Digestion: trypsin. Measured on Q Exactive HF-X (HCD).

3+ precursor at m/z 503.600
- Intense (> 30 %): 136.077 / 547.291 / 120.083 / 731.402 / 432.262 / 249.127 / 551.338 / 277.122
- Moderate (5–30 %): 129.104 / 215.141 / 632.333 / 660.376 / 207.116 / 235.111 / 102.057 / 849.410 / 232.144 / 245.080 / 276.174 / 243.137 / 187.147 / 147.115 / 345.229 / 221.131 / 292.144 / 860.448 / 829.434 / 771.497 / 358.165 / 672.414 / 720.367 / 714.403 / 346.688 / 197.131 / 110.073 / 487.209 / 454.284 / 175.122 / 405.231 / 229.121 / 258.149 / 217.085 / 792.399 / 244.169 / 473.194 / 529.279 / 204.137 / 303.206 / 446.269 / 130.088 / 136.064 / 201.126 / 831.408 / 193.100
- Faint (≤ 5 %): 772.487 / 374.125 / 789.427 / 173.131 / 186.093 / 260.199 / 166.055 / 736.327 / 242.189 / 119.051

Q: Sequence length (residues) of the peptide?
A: 13 residues.

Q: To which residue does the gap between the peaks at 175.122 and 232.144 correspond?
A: The gap comes to 57.022. The residue that fits is glycine (G), residue mass 57.021.

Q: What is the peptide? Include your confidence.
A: LKEEGYEIDSIGR - 0.99

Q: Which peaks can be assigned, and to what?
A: 102.057 is Imm-E; 136.077 is Imm-Y; 175.122 is y1+; 232.144 is y2+; 242.189 is b2+; 258.149 is int SIG; 345.229 is y3+; 358.165 is int EID; 432.262 is y4+; 529.279 is y5-H2O+; 547.291 is y5+; 660.376 is y6+; 720.367 is b6+; 789.427 is y7+; 849.410 is b7+
Probably mixed in: FEVGEGIEK (2+, m/z 504.26): 147.115 is y1+; 277.122 is b2+; 446.269 is y4+; 632.333 is y6+; 731.402 is y7+; 860.448 is y8+